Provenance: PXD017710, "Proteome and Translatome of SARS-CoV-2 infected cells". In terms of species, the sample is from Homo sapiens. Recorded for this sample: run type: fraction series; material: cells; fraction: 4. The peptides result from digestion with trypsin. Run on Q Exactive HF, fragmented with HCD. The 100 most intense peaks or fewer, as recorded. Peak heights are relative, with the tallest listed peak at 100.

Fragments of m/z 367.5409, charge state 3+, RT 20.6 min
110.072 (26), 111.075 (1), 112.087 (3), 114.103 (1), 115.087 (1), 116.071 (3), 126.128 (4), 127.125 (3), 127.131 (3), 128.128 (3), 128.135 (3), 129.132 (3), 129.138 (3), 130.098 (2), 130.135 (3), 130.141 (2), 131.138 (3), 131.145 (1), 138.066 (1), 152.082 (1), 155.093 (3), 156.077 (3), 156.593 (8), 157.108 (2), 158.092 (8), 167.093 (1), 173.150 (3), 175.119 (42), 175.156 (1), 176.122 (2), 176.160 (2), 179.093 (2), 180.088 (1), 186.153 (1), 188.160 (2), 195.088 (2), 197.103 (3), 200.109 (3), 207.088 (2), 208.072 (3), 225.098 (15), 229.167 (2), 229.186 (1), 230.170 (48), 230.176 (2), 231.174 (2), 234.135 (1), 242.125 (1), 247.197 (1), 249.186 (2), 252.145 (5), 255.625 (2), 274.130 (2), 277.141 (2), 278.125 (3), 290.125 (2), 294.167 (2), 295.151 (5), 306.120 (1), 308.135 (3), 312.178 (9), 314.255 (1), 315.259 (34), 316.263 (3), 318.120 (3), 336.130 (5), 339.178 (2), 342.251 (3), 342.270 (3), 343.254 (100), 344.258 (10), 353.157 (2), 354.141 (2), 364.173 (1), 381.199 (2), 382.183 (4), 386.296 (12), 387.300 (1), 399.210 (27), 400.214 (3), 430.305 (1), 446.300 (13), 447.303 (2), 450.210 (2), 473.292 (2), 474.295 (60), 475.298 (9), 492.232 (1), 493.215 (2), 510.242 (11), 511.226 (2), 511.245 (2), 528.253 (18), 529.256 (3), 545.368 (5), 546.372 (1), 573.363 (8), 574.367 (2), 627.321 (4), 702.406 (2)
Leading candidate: [TMT6plex]-LMVESHR
Chance of being right: 99%
Next best: none
Chemical formula: C44[13C]4H82N13[15N]O13S | Calculated monoisotopic mass: 1099.6011 Da | Error: -0.2 ppm | Share of listed intensity explained: 85% | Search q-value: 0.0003 | Species: Homo sapiens | Neutral mass: 1099.601 Da
Fragment matches: 175.119 -> y1+; 312.178 -> y2+; 156.593 -> y2++; 399.210 -> y3+; 200.109 -> y3++; 528.253 -> y4+; 627.321 -> y5+; 343.254 -> b1+; 474.295 -> b2+; 573.363 -> b3+; 702.406 -> b4+; 157.108 -> y1-H2O+; 158.092 -> y1-NH3+; 294.167 -> y2-H2O+; 295.151 -> y2-NH3+; 381.199 -> y3-H2O+; 382.183 -> y3-NH3+; 510.242 -> y4-H2O+; 511.226 -> y4-NH3+; 255.625 -> y4-H2O++; 315.259 -> a1+; 446.300 -> a2+; 545.368 -> a3+; 197.103 -> int SH-CO; 207.088 -> int SH-H2O; 225.098 -> int SH; 336.130 -> int ESH-H2O; 354.141 -> int ESH; 110.072 -> Imm-H; 112.087 -> Imm-R-NH3; 230.170 -> tag ion; 126.128 -> reporter; 127.125 -> reporter; 127.131 -> reporter; 128.128 -> reporter; 128.135 -> reporter; 129.132 -> reporter; 129.138 -> reporter; 130.135 -> reporter; 130.141 -> reporter; 131.138 -> reporter; 131.145 -> reporter; 111.075 -> Imm-H isotope; 176.122 -> y1+ isotope; 231.174 -> tag ion isotope; 316.263 -> a1+ isotope; 344.258 -> b1+ isotope; 400.214 -> y3+ isotope; 447.303 -> a2+ isotope; 475.298 -> b2+ isotope; 511.245 -> y4-H2O+ isotope; 529.256 -> y4+ isotope; 546.372 -> a3+ isotope; 574.367 -> b3+ isotope